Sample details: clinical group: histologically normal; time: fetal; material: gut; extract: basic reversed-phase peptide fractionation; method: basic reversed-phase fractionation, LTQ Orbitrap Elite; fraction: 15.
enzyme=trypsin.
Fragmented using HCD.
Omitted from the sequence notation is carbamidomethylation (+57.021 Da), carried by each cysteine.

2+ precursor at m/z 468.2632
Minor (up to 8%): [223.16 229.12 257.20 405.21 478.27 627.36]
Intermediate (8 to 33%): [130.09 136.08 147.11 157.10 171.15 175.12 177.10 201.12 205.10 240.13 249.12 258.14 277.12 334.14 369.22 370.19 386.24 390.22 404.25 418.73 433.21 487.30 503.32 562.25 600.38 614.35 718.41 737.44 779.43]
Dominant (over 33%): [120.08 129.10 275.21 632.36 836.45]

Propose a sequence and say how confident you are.
#1 VGFEVEKK (confident)

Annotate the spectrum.
120.08	imm. F
129.10	a2
130.09	y1-NH3
147.11	y1
157.10	b2
177.10	internal GF-CO
201.12	internal EV-CO
205.10	internal GF
229.12	internal EV
240.13	internal EK-H2O
249.12	internal FE-CO
257.20	y2-H2O
258.14	internal EK
275.21	y2
277.12	internal FE
334.14	internal GFE
386.24	y3-H2O
390.22	y6++
404.25	y3
405.21	a4
418.73	y7++
433.21	b4
503.32	y4
614.35	y5-H2O
632.36	y5
779.43	y6
836.45	y7

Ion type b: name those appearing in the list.
b2 and b4.